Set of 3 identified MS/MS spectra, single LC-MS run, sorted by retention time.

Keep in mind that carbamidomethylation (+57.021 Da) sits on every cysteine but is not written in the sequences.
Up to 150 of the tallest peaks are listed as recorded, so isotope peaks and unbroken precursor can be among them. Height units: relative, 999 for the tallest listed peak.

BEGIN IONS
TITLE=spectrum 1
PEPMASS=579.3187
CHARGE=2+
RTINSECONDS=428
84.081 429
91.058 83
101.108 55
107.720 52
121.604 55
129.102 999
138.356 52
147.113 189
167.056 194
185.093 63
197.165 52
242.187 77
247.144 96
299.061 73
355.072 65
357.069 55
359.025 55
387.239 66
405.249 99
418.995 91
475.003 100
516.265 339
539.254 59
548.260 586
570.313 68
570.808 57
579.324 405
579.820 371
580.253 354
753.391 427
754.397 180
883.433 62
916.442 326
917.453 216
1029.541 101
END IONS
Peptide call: KLYPDEHKK - 0.99
Precursor error: -1.0 ppm
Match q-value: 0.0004
Peaks accounted for:
ion	m/z
y1-H2O+	129.102
Imm-K-NH3	84.081
y6+	753.391
parent++	579.324
y1+	147.113
y6+ isotope	754.397
y8+	1029.541
b3+	405.249
b2+	242.187
parent-H2O++	570.313
b3-H2O+	387.239
b7+	883.433
a1+	101.108

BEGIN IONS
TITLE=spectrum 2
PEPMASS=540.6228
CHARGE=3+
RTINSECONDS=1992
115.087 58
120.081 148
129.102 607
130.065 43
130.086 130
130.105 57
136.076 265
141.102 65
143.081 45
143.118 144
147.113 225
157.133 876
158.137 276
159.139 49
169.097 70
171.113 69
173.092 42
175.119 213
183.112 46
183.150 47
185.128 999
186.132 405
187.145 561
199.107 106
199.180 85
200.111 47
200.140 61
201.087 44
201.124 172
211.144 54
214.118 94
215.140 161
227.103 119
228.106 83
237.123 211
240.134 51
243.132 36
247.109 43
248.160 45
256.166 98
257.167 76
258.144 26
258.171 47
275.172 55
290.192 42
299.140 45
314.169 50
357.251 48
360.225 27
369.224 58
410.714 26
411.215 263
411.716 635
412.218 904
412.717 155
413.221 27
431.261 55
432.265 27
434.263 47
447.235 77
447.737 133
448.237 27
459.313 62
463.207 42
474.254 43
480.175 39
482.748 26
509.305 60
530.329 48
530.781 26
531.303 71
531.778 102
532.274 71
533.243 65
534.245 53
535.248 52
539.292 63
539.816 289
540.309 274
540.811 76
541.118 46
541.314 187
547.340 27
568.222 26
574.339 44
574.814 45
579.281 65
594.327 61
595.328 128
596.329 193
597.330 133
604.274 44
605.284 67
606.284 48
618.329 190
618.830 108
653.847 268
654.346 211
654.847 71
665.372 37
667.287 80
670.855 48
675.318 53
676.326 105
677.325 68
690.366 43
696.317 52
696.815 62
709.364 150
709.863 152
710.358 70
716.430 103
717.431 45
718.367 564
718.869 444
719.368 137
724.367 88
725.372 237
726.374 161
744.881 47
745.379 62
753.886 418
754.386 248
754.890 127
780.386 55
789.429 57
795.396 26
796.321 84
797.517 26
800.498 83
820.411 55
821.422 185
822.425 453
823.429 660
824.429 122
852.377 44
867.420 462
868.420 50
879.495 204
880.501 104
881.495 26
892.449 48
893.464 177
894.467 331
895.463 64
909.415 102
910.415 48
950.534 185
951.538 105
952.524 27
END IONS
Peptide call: LAEASALQFDDKRR - 0.99
Precursor error: +2.4 ppm
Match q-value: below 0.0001
Peaks accounted for:
ion	m/z
b2+	185.128
a2+	157.133
y12++	718.367
y12++ isotope	718.869
y13++	753.886
a2+ isotope	158.137
y11++	653.847
y13++ isotope	754.386
y1+	175.119
y11++ isotope	654.346
y10++	618.329
y12-H2O++ isotope	709.863
y12-H2O++	709.364
Imm-F	120.081
y12++ 2nd isotope	719.368
y13++ 2nd isotope	754.890
y10++ isotope	618.830
y11++ 2nd isotope	654.847
y13-NH3++	745.379
y3+	459.313
b3+	314.169
a2+ 2nd isotope	159.139
y13-H2O++	744.881
y9++	574.814
y4+	574.339
y7++	482.748
y8-NH3++	530.781

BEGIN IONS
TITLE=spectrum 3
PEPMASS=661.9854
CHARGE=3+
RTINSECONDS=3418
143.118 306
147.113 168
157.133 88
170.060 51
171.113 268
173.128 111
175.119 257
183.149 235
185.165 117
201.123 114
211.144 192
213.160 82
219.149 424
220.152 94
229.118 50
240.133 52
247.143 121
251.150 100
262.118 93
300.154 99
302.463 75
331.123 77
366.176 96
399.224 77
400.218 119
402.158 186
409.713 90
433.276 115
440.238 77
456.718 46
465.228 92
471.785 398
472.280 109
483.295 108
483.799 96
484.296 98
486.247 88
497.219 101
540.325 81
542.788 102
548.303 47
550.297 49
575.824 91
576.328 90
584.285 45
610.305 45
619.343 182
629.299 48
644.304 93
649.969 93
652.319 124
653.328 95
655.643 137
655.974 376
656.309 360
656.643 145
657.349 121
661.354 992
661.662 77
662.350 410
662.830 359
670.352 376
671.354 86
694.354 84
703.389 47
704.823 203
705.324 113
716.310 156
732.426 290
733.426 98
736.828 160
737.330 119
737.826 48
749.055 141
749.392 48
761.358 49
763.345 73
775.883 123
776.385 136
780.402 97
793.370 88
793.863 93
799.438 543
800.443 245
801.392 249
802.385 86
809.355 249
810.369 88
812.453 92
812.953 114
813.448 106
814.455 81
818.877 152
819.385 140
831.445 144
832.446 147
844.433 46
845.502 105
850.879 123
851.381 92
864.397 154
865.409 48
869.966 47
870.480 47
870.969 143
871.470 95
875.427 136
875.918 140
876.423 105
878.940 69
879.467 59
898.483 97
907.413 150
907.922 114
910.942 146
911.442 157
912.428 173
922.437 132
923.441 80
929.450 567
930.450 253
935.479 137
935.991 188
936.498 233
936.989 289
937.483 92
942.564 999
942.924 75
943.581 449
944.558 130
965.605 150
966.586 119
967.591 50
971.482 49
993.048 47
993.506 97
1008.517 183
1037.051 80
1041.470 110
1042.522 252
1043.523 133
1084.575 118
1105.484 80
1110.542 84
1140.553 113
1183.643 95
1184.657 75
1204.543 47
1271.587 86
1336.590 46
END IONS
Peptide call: VAIDLHMVEIM[Oxidation]EM[Oxidation]QHR - 0.99
Precursor error: -1.6 ppm
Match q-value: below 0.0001
Peaks accounted for:
ion	m/z
parent-H2O+++	655.974
parent-H2O+++ isotope	656.309
a2+	143.118
b2+	171.113
y1+	175.119
y11-CH4SO++	704.823
b9+	1008.517
y11++	736.828
y15-CH4SO++ isotope	911.442
y5+	716.310
y13-CH4SO++	818.877
y14++	907.413
y15-CH4SO++	910.942
parent-H2O+++ 2nd isotope	656.643
y13-CH4SO++ isotope	819.385
y14-CH4SO++	875.427
y5-CH4SO+	652.319
y13++	850.879
y11++ isotope	737.330
y14++ isotope	907.922
y11-CH4SO++ isotope	705.324
y8-CH4SO+	1041.470
b7+	780.402
y5-CH4SO+ isotope	653.328
y13++ isotope	851.381
y12++	793.370
y10-CH4SO+	1271.587
y8+	1105.484
y3+	440.238
b4+	399.224
y15++	942.924
b8+	879.467
y11++ 2nd isotope	737.826
y9+	1204.543
Probable second peptide in the scan: KQGGLGEMQIPLLADKSAK, 3+, precursor 662.03. Ions: y1+ 147.113, y4+ 433.276, y5+ 548.303, y6+ 619.343, b7+ 670.352, y7+ 732.426, b8+ 801.392, b9+ 929.450, y9+ 942.564

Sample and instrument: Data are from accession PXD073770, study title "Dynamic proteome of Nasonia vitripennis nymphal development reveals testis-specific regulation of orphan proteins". In terms of species, the sample is from Nasonia vitripennis. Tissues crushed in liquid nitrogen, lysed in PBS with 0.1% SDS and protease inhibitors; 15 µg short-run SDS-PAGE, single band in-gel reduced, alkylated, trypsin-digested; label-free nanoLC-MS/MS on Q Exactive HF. The enzyme used for digestion was trypsin. Tandem mass spectra were obtained on Q Exactive HF.